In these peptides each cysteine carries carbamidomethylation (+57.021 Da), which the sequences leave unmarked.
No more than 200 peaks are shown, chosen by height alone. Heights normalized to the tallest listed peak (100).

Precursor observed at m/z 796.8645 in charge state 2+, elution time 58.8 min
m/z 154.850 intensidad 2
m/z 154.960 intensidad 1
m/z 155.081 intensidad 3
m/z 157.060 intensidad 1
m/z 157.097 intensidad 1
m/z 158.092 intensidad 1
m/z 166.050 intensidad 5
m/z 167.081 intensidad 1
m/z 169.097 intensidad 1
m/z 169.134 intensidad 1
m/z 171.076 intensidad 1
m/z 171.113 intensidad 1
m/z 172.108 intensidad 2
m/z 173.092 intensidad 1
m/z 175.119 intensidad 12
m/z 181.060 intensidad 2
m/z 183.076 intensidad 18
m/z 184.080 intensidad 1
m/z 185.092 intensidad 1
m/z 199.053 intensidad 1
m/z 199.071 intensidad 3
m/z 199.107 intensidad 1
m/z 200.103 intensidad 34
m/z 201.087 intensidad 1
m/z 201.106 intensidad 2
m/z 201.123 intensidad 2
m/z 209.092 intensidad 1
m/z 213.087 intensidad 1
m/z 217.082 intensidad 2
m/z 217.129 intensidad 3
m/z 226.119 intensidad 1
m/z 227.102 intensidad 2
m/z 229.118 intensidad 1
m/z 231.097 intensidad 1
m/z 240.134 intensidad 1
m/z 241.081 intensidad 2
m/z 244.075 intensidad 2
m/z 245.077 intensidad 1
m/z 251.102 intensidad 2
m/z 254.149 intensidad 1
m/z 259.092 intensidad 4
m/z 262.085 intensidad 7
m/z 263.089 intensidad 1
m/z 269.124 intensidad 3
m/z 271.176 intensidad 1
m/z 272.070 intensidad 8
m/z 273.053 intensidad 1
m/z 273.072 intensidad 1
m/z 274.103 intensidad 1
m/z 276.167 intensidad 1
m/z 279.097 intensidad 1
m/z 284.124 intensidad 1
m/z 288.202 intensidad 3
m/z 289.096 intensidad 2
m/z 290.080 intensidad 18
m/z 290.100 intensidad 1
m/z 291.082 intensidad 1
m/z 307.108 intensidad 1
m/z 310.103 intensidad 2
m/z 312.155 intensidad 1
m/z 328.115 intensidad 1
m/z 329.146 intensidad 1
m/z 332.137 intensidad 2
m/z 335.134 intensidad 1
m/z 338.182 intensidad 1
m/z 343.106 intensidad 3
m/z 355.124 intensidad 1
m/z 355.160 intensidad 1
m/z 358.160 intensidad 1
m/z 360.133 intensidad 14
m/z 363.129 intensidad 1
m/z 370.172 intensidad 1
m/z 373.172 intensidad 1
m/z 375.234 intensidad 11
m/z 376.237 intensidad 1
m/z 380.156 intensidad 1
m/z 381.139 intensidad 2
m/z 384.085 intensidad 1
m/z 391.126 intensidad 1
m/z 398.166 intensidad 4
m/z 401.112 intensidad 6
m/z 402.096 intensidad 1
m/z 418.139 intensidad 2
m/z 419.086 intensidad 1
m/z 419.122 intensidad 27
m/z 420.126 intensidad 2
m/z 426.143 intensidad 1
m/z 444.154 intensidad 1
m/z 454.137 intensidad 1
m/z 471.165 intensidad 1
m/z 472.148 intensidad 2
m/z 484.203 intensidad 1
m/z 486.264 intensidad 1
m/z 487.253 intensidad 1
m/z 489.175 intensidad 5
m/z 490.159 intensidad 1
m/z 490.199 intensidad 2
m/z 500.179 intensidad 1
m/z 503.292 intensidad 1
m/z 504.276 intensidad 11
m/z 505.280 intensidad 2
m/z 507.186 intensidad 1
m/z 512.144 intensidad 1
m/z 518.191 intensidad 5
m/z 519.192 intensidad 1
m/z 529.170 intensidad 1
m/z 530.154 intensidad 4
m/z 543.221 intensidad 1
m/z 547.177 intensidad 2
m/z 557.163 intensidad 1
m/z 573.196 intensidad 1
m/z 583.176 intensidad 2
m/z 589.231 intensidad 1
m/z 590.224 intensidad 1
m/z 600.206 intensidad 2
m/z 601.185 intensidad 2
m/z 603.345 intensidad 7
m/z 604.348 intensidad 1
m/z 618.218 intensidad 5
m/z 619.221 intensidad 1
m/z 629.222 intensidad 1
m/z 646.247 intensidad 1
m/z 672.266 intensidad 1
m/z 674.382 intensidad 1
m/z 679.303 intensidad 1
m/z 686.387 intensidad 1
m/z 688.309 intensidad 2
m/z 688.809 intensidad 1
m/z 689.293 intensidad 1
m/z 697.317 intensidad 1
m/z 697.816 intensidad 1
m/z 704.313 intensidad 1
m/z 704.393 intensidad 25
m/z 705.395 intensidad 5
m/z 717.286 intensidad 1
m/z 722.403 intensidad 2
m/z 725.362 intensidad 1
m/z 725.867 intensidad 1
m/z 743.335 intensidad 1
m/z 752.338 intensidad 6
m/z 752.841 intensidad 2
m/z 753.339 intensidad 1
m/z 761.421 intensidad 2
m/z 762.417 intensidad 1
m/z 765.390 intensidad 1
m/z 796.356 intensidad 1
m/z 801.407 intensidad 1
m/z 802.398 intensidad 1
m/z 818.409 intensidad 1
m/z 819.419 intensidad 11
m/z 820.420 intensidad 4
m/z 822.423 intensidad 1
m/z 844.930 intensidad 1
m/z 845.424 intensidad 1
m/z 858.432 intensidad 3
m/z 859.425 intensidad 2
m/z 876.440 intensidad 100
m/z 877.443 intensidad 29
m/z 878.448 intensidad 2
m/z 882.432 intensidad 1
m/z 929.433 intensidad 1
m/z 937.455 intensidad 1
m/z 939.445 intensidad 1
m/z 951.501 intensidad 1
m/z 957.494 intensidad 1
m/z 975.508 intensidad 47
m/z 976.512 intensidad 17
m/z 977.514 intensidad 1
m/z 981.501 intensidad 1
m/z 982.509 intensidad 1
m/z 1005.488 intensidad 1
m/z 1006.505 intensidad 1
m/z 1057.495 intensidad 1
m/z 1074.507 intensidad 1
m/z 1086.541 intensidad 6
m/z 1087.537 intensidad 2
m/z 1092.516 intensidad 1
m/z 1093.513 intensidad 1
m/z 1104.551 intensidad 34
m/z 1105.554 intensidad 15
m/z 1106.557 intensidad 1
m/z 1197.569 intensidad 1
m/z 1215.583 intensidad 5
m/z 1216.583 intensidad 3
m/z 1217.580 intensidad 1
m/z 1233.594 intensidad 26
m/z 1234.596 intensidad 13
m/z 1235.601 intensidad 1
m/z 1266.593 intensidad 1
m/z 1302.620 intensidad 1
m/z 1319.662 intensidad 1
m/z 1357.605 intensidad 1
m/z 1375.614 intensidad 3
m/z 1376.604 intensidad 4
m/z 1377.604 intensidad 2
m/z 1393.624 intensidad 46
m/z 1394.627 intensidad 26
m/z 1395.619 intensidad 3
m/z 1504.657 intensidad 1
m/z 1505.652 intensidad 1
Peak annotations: 175.119: y1 +R | 288.202: y2 +L | 375.234: y3 +S | 504.276: y4 +E | 603.345: y5 +V | 704.393: y6 +T | 819.419: y7 +D | 876.440: y8 +G | 975.508: y9 +V | 1104.551: y10 +E | 1233.594: y11 +E | 1393.624: y12 +C | 697.317: y12++ | 200.103: b2 +AQ | 360.133: b3 +C | 489.175: b4 +E | 618.218: b5 +E | 717.286: b6 +V | 158.092: y1-NH3 | 271.176: y2-NH3 | 486.264: y4-H2O | 487.253: y4-NH3 | 686.387: y6-H2O | 801.407: y7-H2O | 802.398: y7-NH3 | 858.432: y8-H2O | 957.494: y9-H2O | 1086.541: y10-H2O | 1215.583: y11-H2O | 1375.614: y12-H2O | 1376.604: y12-NH3 | 688.309: y12-H2O++ | 1504.657: y13-NH3 | 752.338: y13-H2O++ | 183.076: b2-NH3 | 343.106: b3-NH3 | 471.165: b4-H2O | 472.148: b4-NH3 | 600.206: b5-H2O | 601.185: b5-NH3 | 172.108: a2 | 332.137: a3 | 590.224: a5 | 689.293: a6 | 157.097: int. VG | 199.071: int. DT-H2O | 201.123: int. TV | 217.082: int. DT | 229.118: int. EV | 231.097: int. EE-CO | 241.081: int. EE-H2O | 259.092: int. EE | 262.085: int. CE-CO | 272.070: int. CE-H2O | 274.103: int. GDT | 289.096: int. QC | 290.080: int. CE | 358.160: int. EEV | 373.172: int. VGDT | 401.112: int. CEE-H2O | 418.139: int. QCE | 419.122: int. CEE | 518.191: int. CEEV | 547.177: int. QCEE | 184.080: b2-NH3 isotope | 201.106: b2 isotope | 263.089: int. CE-CO isotope | 273.072: int. CE-H2O isotope | 291.082: int. CE isotope | 376.237: y3 isotope | 420.126: int. CEE isotope | 505.280: y4 isotope | 519.192: int. CEEV isotope | 604.348: y5 isotope | 619.221: b5 isotope | 688.809: y12-H2O++ isotope | 697.816: y12++ isotope | 705.395: y6 isotope | 752.841: y13-H2O++ isotope | 753.339: y13-H2O++ 2nd isotope | 820.420: y7 isotope | 877.443: y8 isotope | 878.448: y8 2nd isotope | 976.512: y9 isotope | 977.514: y9 2nd isotope | 1087.537: y10-H2O isotope | 1105.554: y10 isotope | 1106.557: y10 2nd isotope | 1216.583: y11-H2O isotope | 1217.580: y11-H2O 2nd isotope | 1234.596: y11 isotope | 1235.601: y11 2nd isotope | 1377.604: y12-NH3 isotope | 1394.627: y12 isotope | 1395.619: y12 2nd isotope | 1505.652: y13-NH3 isotope
Ranked matches:
1. AQCEEVGDTVESLR - near certain
Modifications: only the fixed ones
Molecular formula: C63H105N19O27S
Matched intensity: 85%
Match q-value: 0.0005
Protein: Myosin heavy chain isoform C (MYH, G4V4Y8)
Precursor neutral mass: 1591.714 Da
Residues whose order the peaks leave open: A1-Q2

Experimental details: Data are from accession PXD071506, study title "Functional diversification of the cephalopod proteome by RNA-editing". Organisms in this study: Homo sapiens and Doryteuthis pealeii. Multi-protease digestion for abundance proteomics, phosphopeptide enrichment, and solvent-shift protein stability assays; LC-MS/MS on an Orbitrap Exploris 480. Proteins were cut into peptides with trypsin. The instrument in this experiment was Orbitrap Exploris 480; ions were fragmented by HCD.